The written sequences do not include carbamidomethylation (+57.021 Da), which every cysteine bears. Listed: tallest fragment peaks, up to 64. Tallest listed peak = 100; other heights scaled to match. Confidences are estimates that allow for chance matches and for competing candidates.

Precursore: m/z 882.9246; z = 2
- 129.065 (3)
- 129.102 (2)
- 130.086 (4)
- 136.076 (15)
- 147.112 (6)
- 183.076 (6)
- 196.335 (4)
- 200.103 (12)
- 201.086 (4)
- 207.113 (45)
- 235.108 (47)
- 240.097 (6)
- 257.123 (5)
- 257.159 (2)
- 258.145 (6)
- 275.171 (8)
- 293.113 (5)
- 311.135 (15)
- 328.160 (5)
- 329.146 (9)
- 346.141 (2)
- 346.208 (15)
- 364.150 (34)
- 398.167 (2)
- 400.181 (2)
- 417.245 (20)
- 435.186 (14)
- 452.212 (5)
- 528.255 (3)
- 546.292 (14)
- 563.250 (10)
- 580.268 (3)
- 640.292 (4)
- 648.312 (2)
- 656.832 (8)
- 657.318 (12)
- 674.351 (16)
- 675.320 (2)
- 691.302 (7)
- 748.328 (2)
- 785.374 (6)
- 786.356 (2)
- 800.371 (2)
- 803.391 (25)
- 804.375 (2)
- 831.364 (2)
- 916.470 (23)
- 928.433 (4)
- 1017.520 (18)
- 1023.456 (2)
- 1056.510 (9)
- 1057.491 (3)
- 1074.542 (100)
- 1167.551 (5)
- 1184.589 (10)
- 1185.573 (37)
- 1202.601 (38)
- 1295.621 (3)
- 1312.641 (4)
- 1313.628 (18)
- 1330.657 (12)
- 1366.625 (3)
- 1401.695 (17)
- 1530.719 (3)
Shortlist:
* AYEAQQGTLEQEAAQK, 0.99
Modifications: none | Formula: C74H117N21O29 | Theoretical neutral mass: 1763.8326 Da | Mass error: +1.2 ppm | Matched intensity: 91% | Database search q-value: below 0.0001 | From protein: Structural maintenance of chromosomes protein (SMACR_04013, A0A8S8ZMK8) | Protein positions: 823-838 | Taxon: Sordaria macrospora | Observed mass: 1763.835 Da | Stretches of unproven order: A1-Y2
Fragment assignments: 147.112 is y1, 275.171 is y2, 346.208 is y3, 417.245 is y4, 546.292 is y5, 674.351 is y6, 803.391 is y7, 916.470 is y8, 1017.520 is y9, 1074.542 is y10, 1202.601 is y11, 1330.657 is y12, 1401.695 is y13, 1530.719 is y14, 235.108 is b2, 364.150 is b3, 435.186 is b4, 563.250 is b5, 691.302 is b6, 748.328 is b7, 129.102 is y1-H2O, 130.086 is y1-NH3, 257.159 is y2-H2O, 258.145 is y2-NH3, 657.318 is y6-NH3, 785.374 is y7-H2O, 786.356 is y7-NH3, 1184.589 is y11-H2O, 1185.573 is y11-NH3, 1312.641 is y12-H2O, 1313.628 is y12-NH3, 656.832 is y12-H2O(2+), 346.141 is b3-H2O, 831.364 is b8-H2O, 207.113 is a2, 183.076 is internal EA-H2O, 200.103 is internal AQ, 201.086 is internal EA, 257.123 is internal QQ, 293.113 is internal YE, 311.135 is internal EAQ-H2O, 328.160 is internal AQQ, 329.146 is internal EAQ, 400.181 is internal QEAA, 136.076 is imm Y

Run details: This sample is of Sordaria macrospora origin. Experimental condition: strain: R19027 (wild type); genotype: wild type; genome: PRJNA391581; material: mycelium; time: 7 days; medium: BMM liquid medium; method: trypsin digestion, pH 8. The digesting enzyme was trypsin.